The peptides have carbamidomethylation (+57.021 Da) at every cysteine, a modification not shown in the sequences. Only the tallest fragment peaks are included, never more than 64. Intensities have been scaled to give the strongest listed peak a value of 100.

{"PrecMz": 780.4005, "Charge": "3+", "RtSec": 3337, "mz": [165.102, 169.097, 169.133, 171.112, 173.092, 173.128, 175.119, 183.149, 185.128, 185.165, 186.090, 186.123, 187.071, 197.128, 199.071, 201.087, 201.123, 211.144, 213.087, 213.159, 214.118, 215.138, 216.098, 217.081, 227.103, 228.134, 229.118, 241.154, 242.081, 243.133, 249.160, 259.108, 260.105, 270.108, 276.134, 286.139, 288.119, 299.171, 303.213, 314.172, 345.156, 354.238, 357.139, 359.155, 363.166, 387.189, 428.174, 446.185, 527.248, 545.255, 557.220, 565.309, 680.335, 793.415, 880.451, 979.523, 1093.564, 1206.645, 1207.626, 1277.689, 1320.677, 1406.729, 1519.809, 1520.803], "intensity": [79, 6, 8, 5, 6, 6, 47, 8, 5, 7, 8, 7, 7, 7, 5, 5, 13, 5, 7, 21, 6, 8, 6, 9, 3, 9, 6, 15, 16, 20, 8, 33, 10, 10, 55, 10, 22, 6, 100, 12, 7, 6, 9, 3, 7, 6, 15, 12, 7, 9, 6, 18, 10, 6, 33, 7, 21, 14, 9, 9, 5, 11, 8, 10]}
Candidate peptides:
- FQSATDAVLEAINVSIDFDKR (confidence 0.99)
Share of listed intensity explained: 70%; Backbone bonds with an ion: 14 of 20; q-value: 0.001; From protein: Argininosuccinate lyase (argH, A0A9W6LQF5); Position in protein: 10-30; Order not shown by the fragments: F1-Q2, A4-V8, F18-D19
Fragment matches:
| m/z | ion |
|---|---|
| 171.11 | int(AV) |
| 173.09 | int(AT) |
| 173.13 | int(SI-CO) |
| 175.12 | y1 |
| 185.13 | int(AI) |
| 185.17 | int(VL-CO) |
| 186.12 | int(NV-CO) |
| 187.07 | int(DA) |
| 199.07 | int(TD-H2O) |
| 201.09 | int(EA) |
| 201.12 | int(SI) |
| 213.16 | int(VL) |
| 214.12 | int(NV) |
| 215.14 | int(LE-CO) |
| 216.10 | int(QS) |
| 217.08 | int(TD) |
| 228.13 | int(IN) |
| 229.12 | int(ID) |
| 243.13 | int(LE) |
| 259.11 | b2-NH3 |
| 270.11 | int(ATD-H2O) |
| 276.13 | b2 |
| 286.14 | int(DAV) |
| 288.12 | int(ATD) |
| 299.17 | int(AIN) |
| 303.21 | y2 |
| 314.17 | int(LEA) |
| 345.16 | b3-H2O |
| 359.16 | int(ATDA) |
| 363.17 | b3 |
| 387.19 | int(TDAV) |
| 565.31 | y4 |
| 680.34 | y5 |
| 793.42 | y6 |
| 880.45 | y7 |
| 979.52 | y8 |
| 1093.56 | y9 |
| 1206.65 | y10 |
| 1277.69 | y11 |
| 1406.73 | y12 |
| 1519.81 | y13 |
| 1520.80 | y13 13C |

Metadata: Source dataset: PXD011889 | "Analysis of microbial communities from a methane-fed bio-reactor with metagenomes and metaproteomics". Peptides were produced with trypsin as the protease. Instrument = Q Exactive Plus; fragmentation = HCD.